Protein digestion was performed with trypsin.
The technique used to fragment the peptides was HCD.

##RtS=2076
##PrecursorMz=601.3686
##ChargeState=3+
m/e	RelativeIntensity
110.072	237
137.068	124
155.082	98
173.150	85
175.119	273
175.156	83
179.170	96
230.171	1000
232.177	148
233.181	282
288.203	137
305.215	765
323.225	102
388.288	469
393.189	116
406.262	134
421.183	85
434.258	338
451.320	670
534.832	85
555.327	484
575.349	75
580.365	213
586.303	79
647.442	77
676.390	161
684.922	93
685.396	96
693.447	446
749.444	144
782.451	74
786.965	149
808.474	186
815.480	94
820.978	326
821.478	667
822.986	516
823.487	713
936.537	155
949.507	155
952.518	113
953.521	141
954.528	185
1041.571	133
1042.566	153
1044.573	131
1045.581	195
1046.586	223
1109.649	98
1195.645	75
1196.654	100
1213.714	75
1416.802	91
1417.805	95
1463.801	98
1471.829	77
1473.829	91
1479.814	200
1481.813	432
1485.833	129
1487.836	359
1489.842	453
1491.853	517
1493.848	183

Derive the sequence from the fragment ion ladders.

Converting the precursor at m/z 601.3686 (3+) to neutral mass gives 1801.084 Da.

y series read C-terminus first; origin at water plus a proton (19.018):
y1 451.320: +432.302 = K(+304.21)
y2 580.365: +129.045 = E
y3 693.447: +113.082 = L/I
y4 808.474: +115.027 = D
y5 936.537: +128.063 = Q
Between the last y ion and the whole peptide (MH+): 865.55 = a mass that would fit E + K(+304.21), after taking off the terminal +304.21

b-ion ladder, read starting at the N-terminus, from a single proton (1.007):
b1 434.258: +433.251 = E with the terminal +304.21
b(n) 1109.649: +675.391 = a gap of unknown composition
Whole peptide (MH+, less water) minus the last b ion: 674.43 = a gap of unknown composition

Joining the ladders at b 434.258 and y 936.537: 432.30 = K(+304.21)

The peptide that matches is [TMTpro]-EK[TMTpro]QDLEK[TMTpro], with a calculated mass of 1801.077 Da. Caveat: nothing in these steps tells L from I.

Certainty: very strong
Assigned peaks: 451.320 [y1] | 580.365 [y2] | 693.447 [y3] | 808.474 [y4] | 936.537 [y5] | 684.922 [y6(2+)] | 434.258 [b1] | 1109.649 [b4] | 555.327 [b4(2+)] | 676.390 [b6(2+)] | 406.262 [a1] | 305.215 [whole tag]